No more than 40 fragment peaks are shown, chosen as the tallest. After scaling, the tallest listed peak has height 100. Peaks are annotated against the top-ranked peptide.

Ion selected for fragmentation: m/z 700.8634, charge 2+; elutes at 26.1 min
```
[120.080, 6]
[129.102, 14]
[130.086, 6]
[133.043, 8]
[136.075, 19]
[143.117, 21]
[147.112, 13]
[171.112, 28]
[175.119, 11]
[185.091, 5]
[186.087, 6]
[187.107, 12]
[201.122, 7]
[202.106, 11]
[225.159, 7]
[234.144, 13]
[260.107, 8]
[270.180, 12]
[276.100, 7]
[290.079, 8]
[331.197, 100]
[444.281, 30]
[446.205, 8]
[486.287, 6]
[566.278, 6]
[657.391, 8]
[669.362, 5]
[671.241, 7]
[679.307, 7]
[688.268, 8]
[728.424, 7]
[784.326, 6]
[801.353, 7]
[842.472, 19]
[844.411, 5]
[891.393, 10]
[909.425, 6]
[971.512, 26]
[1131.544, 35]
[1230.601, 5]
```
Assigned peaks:
- 147.11: y1 +K
- 234.14: y2 +S
- 331.20: y3 +P
- 444.28: y4 +L
- 657.39: y6 +NV
- 728.42: y7 +A
- 842.47: y8 +N
- 971.51: y9 +E
- 1131.54: y10 +C(cam)
- 566.28: y10²⁺
- 1230.60: y11 +V
- 171.11: b2 +GL
- 270.18: b3 +V
- 129.10: y1-H2O
- 130.09: y1-NH3
- 143.12: a2
- 185.09: internal PS
- 186.09: internal NA
- 260.11: internal VC(cam)
- 290.08: internal C(cam)E
- 133.04: imm(C(cam))
Plausible peptides:
* GLVC(cam)ENANVLPSK (prob. 99%)
PTMs: carbamidomethylation on C4 | Formula: C59H101N17O20S | Explained intensity: 71% | Cleavages seen: 10 of 12 | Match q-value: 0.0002 | Residues whose order the peaks leave open: G1-L2, N8-V9

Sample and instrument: The sample was sourced from Arabidopsis thaliana. Recorded for this sample: strain: Col-0; genotype: wild type; material: thylakoid stroma lamellae fraction. Protein cleavage by trypsin. Spectra were recorded on Q Exactive using HCD fragmentation.